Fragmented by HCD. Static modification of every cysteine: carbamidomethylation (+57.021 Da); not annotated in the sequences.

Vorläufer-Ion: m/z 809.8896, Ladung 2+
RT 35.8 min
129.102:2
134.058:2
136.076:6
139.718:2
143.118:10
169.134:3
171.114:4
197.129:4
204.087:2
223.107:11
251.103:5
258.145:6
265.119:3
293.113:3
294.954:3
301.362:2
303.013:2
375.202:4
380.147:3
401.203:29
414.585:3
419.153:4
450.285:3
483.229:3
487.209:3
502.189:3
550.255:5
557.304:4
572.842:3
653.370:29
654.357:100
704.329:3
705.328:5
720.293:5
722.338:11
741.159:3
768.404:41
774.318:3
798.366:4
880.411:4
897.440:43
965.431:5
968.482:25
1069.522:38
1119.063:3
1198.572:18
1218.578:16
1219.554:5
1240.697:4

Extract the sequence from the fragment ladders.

With m/z 809.8896 and charge 2+, the precursor has a neutral mass of 1617.765 Da.

The y ions, taken from the C-terminus, build up from water plus a proton (19.018):
y? 401.203: +382.185 = an open gap
y? 557.304: +156.101 = R
y? 654.357: +97.053 = P
y? 768.404: +114.047 = N
y? 897.440: +129.036 = E
y? 968.482: +71.042 = A
y? 1069.522: +101.040 = T
y? 1198.572: +129.050 = E
From the final y ion to the whole peptide (MH+): 420.20 = an open gap

b series, N-terminal end first, starting from the mass of a proton (1.007):
b2 171.114: +170.107 = maybe A + V, or G + L/I; order not shown
b3 258.145: +87.031 = S
b5 550.255: +292.110 = maybe E + Y; order not shown
b7 722.338: +172.083 = maybe A + T; order not shown
b9 965.431: +243.093 = maybe D + Q, or E + N, or G + W; order not shown
b11 1218.578: +253.147 = maybe P + R; order not shown
Delta mass, final b ion to full peptide (MH+ minus water): 382.18 = an open gap

Given the precursor mass, the b ion at 258.145 and the y ion at 1198.572 break bonds that are 163.06 apart: Y

Combined: <gap 170.107>SYETAENPR<gap 382.185>. These steps give only the mass of each gap.

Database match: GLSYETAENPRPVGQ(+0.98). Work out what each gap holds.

Gap 170.107 -> GL (170.106)
Gap 382.185 -> PVGQ(+0.98) (382.185)
Its calculated mass is 1617.763 Da, and the precursor gives 1617.765.

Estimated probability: 99%
Peak assignments:
401.203,y4
557.304,y5
654.357,y6
768.404,y7
897.440,y8
968.482,y9
1069.522,y10
1198.572,y11
171.114,b2
258.145,b3
550.255,b5
722.338,b7
965.431,b9
1218.578,b11
880.411,y8-NH3
704.329,b7-H2O
143.118,a2
169.134,internal-PV-CO
197.129,internal-PV
223.107,internal-SY-CO
251.103,internal-SY
265.119,internal-YE-CO
293.113,internal-YE
380.147,internal-SYE
450.285,internal-PRPV
136.076,imm. Y